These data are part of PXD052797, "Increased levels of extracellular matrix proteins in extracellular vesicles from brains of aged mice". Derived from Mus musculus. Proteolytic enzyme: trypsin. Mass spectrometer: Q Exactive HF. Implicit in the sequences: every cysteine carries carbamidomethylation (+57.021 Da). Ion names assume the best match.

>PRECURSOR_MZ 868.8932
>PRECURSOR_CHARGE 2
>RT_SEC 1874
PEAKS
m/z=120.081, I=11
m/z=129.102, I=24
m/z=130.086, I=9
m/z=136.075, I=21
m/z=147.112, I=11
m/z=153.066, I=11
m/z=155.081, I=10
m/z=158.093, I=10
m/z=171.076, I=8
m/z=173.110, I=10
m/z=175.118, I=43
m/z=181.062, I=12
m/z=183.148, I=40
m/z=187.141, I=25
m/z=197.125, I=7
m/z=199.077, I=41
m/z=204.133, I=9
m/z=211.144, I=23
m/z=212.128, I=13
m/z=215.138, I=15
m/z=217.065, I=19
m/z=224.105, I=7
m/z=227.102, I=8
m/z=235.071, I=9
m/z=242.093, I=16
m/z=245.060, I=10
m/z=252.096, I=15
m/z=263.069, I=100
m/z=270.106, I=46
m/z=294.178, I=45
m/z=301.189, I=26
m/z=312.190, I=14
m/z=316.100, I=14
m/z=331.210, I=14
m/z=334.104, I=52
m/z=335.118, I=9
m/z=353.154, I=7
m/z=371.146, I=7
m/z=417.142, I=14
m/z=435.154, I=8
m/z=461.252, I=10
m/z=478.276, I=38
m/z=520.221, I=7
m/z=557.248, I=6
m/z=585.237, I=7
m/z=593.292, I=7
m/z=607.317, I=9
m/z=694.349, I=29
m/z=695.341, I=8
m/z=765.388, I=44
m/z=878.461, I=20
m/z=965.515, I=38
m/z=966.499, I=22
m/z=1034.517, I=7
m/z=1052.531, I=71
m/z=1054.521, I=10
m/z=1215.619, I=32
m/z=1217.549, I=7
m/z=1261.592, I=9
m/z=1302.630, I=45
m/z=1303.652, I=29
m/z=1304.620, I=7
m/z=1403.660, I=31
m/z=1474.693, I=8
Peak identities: 120.081 (immonium F) | 136.075 (immonium Y) | 158.093 (y1-NH3) | 175.118 (y1) | 235.071 (a2) | 245.060 (b2-H2O) | 263.069 (b2) | 270.106 (b3-CH4SO) | 316.100 (b3-H2O) | 331.210 (y3) | 334.104 (b3) | 417.142 (b4-H2O) | 435.154 (b4) | 461.252 (y4-NH3) | 478.276 (y4) | 607.317 (y5) | 694.349 (y6) | 765.388 (y7) | 878.461 (y8) | 965.515 (y9) | 1034.517 (y10-H2O) | 1052.531 (y10) | 1215.619 (y11) | 1302.630 (y12) | 1403.660 (y13) | 1474.693 (y14)
Leading candidate: M(+15.99)DATSYSSIASEFGVR (99%)
Theoretical neutral mass: 1735.7723 Da; Backbone bonds with an ion: 13 of 15; Source protein: Protein disulfide-isomerase TMX3 (Tmx3, Q8BXZ1); Location: 85-100